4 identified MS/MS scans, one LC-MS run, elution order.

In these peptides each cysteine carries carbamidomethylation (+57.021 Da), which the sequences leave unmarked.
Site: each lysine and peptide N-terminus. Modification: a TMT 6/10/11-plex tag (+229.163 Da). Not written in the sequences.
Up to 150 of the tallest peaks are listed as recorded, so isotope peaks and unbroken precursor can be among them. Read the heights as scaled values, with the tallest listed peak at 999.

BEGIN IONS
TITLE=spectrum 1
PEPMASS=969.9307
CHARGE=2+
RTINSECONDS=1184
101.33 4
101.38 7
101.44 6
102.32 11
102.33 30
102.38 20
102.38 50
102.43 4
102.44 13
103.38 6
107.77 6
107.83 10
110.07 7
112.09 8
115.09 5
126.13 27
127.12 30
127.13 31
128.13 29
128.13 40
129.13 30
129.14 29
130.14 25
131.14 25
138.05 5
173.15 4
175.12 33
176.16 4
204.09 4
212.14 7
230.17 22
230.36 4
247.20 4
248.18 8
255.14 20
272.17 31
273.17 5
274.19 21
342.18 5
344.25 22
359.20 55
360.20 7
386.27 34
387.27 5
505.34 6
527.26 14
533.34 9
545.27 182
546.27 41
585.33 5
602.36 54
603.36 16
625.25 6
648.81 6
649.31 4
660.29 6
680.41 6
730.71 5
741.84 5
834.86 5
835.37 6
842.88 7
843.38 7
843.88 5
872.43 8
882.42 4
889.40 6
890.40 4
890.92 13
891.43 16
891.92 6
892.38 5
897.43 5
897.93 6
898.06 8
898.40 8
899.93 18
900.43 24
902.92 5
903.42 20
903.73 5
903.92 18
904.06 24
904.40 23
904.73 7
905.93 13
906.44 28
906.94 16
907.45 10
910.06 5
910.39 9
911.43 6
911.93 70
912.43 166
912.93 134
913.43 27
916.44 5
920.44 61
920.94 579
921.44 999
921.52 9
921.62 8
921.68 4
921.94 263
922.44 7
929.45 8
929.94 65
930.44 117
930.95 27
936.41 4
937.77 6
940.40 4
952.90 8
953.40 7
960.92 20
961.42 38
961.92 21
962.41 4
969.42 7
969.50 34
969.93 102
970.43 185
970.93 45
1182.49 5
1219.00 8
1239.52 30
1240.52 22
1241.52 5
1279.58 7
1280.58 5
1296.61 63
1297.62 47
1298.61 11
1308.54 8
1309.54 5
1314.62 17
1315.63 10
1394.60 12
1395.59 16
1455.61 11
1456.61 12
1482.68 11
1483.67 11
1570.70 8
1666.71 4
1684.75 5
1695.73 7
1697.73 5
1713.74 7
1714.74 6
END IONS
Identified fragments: y(1) 175.12; y(2) 272.17; y(3) 359.20; y(5) 545.27; y(6) 660.29; y(8) 910.39; y(11) 1182.49; y(12) 1239.52; b(1) 386.27; b(2) 533.34; b(10) 1394.60; y(2)-NH3 255.14; y(3)-NH3 342.18; y(5)-H2O 527.26; y(8)-H2O 892.38; y(13)-H3PO4 1308.54; y(14)-H3PO4 1455.61; b(3)-H3PO4 602.36; b(10)-H3PO4 1296.61; b(10)-H3PO4++ 648.81; b(12)-H3PO4 1482.68; b(12)-H3PO4++ 741.84; a(2) 505.34; parent-H3PO4++ 920.94; parent-H2O++ 960.92; parent-NH3++ 961.42; parent++ 969.93; immonium R-NH3 112.09; cleaved tag 230.17; reporter 126.13; reporter 127.12; reporter 127.13; reporter 128.13; reporter 128.13; reporter 129.13; reporter 129.14; reporter 130.14; reporter 131.14; y(2) isotope 273.17; y(3) isotope 360.20; b(1) isotope 387.27; y(5) isotope 546.27; b(3)-H3PO4 isotope 603.36; b(10)-H3PO4++ isotope 649.31; parent-H3PO4++ isotope 921.44; parent-NH3++ isotope 961.92; parent++ isotope 970.43; parent++ 2nd isotope 970.93; y(12) isotope 1240.52; y(12) 2nd isotope 1241.52; b(10)-H3PO4 isotope 1297.62; b(10)-H3PO4 2nd isotope 1298.61; y(13)-H3PO4 isotope 1309.54; b(10) isotope 1395.59; y(14)-H3PO4 isotope 1456.61; b(12)-H3PO4 isotope 1483.67
Match: RFS(+79.97)GGSQSYDGESPR
Chance of being right: 85%

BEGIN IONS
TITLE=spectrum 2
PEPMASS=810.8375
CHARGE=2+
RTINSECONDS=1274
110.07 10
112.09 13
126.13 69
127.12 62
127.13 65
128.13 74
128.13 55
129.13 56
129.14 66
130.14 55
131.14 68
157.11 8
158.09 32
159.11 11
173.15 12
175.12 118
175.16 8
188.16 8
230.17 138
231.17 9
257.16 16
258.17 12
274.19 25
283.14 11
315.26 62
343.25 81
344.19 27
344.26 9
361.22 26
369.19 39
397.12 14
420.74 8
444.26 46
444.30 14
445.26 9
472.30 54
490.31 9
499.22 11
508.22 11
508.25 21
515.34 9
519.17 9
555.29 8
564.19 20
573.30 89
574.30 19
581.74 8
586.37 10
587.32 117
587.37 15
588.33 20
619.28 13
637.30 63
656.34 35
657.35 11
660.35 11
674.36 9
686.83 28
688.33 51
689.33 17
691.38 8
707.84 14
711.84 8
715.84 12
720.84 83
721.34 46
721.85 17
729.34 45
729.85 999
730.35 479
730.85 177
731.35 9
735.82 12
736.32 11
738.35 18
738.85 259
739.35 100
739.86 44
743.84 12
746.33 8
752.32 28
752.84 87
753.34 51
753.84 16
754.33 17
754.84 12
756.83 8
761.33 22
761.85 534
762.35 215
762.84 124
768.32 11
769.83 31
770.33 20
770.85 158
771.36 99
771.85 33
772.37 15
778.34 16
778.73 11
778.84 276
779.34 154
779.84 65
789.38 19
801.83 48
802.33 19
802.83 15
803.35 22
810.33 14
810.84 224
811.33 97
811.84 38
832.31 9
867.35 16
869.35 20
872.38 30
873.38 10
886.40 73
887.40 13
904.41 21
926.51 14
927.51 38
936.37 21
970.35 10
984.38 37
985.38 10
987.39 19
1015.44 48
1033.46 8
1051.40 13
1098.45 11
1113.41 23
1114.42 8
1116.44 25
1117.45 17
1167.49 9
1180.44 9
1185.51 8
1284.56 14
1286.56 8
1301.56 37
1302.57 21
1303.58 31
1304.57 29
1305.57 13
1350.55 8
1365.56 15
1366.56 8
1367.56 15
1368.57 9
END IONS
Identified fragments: y(1) 175.12; y(2) 274.19; y(3) 361.22; y(4) 508.25; y(5) 637.30; y(6) 752.32; y(7) 867.35; b(1) 343.25; b(2) 472.30; b(3) 587.32; b(5) 869.35; b(6) 984.38; b(7) 1113.41; y(1)-H2O 157.11; y(1)-NH3 158.09; y(2)-NH3 257.16; y(3)-NH3 344.19; y(4)-CH4SO 444.26; y(5)-CH4SO 573.30; y(5)-H2O 619.28; y(6)-CH4SO 688.33; y(7)-CH4SO 803.35; y(8)-H3PO4 936.37; y(8)-CH4SO 970.35; y(9)-H3PO4 1051.40; y(10)-H3PO4 1180.44; b(4)-H3PO4 656.34; b(6)-H3PO4 886.40; b(7)-H3PO4 1015.44; a(1) 315.26; a(2) 444.30; parent-H3PO4++ 761.85; parent-CH4SO++ 778.84; parent-H2O++ 801.83; parent++ 810.84; immonium R-NH3 112.09; cleaved tag 230.17; reporter 126.13; reporter 127.12; reporter 127.13; reporter 128.13; reporter 128.13; reporter 129.13; reporter 129.14; reporter 130.14; reporter 131.14; cleaved tag isotope 231.17; b(1) isotope 344.26; y(4)-CH4SO isotope 445.26; y(5)-CH4SO isotope 574.30; b(3) isotope 588.33; b(4)-H3PO4 isotope 657.35; y(6)-CH4SO isotope 689.33; parent-H3PO4++ isotope 762.35; parent-H3PO4++ 2nd isotope 762.84; parent-CH4SO++ isotope 779.34; parent-CH4SO++ 2nd isotope 779.84; parent-H2O++ isotope 802.33; parent-H2O++ 2nd isotope 802.83; parent++ isotope 811.33; parent++ 2nd isotope 811.84; b(6)-H3PO4 isotope 887.40; b(6) isotope 985.38; b(7) isotope 1114.42
Match: IEDS(+79.97)DDEM(+15.99)SVR
Chance of being right: 99%

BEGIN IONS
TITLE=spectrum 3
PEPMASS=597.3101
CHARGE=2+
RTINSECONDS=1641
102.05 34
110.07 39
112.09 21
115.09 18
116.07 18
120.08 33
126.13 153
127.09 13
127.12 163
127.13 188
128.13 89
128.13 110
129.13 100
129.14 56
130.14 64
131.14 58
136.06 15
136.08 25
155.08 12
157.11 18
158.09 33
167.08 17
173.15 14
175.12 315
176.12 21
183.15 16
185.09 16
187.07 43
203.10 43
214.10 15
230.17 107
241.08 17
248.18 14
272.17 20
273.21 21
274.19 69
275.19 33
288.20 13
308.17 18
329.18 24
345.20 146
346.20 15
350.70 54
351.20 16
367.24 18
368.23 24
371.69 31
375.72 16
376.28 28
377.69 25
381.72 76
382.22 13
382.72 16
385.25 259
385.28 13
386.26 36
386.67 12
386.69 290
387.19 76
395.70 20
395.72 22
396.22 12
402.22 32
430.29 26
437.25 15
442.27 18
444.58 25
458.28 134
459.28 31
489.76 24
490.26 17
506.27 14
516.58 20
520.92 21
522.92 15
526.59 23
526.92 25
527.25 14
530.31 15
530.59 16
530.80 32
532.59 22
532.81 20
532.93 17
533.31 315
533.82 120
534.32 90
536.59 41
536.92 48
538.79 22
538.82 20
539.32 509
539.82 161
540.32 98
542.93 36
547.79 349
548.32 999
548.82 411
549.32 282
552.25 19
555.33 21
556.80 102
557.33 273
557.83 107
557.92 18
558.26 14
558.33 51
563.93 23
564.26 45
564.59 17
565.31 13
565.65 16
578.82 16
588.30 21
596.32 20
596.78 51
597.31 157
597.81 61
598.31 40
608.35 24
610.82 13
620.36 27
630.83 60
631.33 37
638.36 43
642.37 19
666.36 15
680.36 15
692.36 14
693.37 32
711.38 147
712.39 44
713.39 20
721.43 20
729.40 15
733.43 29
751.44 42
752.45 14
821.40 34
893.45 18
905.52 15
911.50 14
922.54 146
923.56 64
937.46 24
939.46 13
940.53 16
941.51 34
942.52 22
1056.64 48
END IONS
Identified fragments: y(1) 175.12; y(2) 288.20; y(3) 385.25; y(4) 552.25; b(1) 345.20; b(2) 458.28; b(3) 555.33; b(4) 642.37; y(1)-H2O 157.11; y(1)-NH3 158.09; y(3)-H2O 367.24; y(3)-NH3 368.23; y(6)-H3PO4 638.36; y(7)-H3PO4 751.44; b(5)-H3PO4 711.38; a(2) 430.29; parent-H3PO4++ 548.32; parent-H2O++ 588.30; parent++ 597.31; immonium R-NH3 112.09; cleaved tag 230.17; reporter 126.13; reporter 127.12; reporter 127.13; reporter 128.13; reporter 128.13; reporter 129.13; reporter 129.14; reporter 130.14; reporter 131.14; y(1) isotope 176.12; b(1) isotope 346.20; y(3) isotope 386.26; b(2) isotope 459.28; parent-H3PO4++ isotope 548.82; parent-H3PO4++ 2nd isotope 549.32; parent++ isotope 597.81; parent++ 2nd isotope 598.31; b(5)-H3PO4 isotope 712.39; b(5)-H3PO4 2nd isotope 713.39; y(7)-H3PO4 isotope 752.45
Match: DLPSS(+79.97)PIR
Chance of being right: 99%

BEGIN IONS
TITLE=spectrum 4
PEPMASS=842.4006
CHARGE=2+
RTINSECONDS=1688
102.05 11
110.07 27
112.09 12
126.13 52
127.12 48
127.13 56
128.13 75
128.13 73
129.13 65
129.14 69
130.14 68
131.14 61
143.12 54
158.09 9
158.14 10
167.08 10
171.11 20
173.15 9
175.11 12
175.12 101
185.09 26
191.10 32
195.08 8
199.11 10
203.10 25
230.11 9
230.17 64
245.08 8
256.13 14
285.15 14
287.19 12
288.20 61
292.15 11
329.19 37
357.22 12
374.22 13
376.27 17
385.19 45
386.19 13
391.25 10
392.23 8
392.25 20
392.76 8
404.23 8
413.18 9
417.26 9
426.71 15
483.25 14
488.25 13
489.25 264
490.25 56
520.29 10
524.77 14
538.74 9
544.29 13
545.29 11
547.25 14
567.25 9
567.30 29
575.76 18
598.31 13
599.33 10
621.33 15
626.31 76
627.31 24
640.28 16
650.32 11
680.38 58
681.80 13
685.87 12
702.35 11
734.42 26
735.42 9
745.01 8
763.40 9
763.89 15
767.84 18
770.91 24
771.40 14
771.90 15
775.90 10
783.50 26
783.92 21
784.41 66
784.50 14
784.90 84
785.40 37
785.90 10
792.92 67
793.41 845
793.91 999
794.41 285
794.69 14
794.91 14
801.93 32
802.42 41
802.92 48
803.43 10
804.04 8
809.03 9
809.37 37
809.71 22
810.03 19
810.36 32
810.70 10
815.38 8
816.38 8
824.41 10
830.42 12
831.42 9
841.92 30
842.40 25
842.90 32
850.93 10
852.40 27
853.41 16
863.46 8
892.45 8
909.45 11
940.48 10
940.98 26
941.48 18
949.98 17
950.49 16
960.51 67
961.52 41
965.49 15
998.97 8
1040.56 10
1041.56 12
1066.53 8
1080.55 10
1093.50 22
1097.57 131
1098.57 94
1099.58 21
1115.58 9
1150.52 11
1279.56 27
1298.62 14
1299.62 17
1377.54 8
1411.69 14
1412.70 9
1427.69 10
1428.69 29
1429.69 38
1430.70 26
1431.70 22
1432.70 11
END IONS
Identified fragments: y(1) 175.12; y(2) 288.20; b(1) 287.19; b(2) 374.22; b(3) 489.25; b(4) 626.31; b(6) 852.40; b(6)++ 426.71; b(7) 965.49; b(7)++ 483.25; b(8) 1066.53; y(1)-NH3 158.09; y(3)-H3PO4 357.22; y(4)-H3PO4 520.29; y(5)-H3PO4 621.33; y(6)-H3PO4 734.42; y(7)-H3PO4 863.46; y(8)-H3PO4 960.51; y(9)-H3PO4 1097.57; y(11)-H3PO4 1299.62; y(11)-H3PO4++ 650.32; b(8)-H2O++ 524.77; b(10)-H3PO4 1298.62; b(11)-H3PO4 1411.69; a(4) 598.31; a(6) 824.41; parent-H3PO4++ 793.41; parent++ 842.40; immonium E 102.05; immonium H 110.07; immonium R-NH3 112.09; cleaved tag 230.17; reporter 126.13; reporter 127.12; reporter 127.13; reporter 128.13; reporter 128.13; reporter 129.13; reporter 129.14; reporter 130.14; reporter 131.14; b(3) isotope 490.25; b(4) isotope 627.31; y(6)-H3PO4 isotope 735.42; parent-H3PO4++ isotope 793.91; parent-H3PO4++ 2nd isotope 794.41; parent-H3PO4++ 3rd isotope 794.91; parent++ isotope 842.90; b(6) isotope 853.41; y(8)-H3PO4 isotope 961.52; y(9)-H3PO4 isotope 1098.57; y(9)-H3PO4 2nd isotope 1099.58; b(11)-H3PO4 isotope 1412.70
Match: GSDHPEITYS(+79.97)LR
Chance of being right: 90%
Alternatives: GSDHPEIT(+79.97)YSLR (10%)

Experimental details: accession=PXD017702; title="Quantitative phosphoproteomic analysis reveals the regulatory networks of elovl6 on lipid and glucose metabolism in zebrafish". Sample origin: Danio rerio. The sample: material: liver; extract: IMAC phosphopeptide enrichment; tmt mix: wild type and elovl6 knockout livers. The digest was prepared with trypsin. MS2 spectra: HCD, acquired on Q Exactive Plus.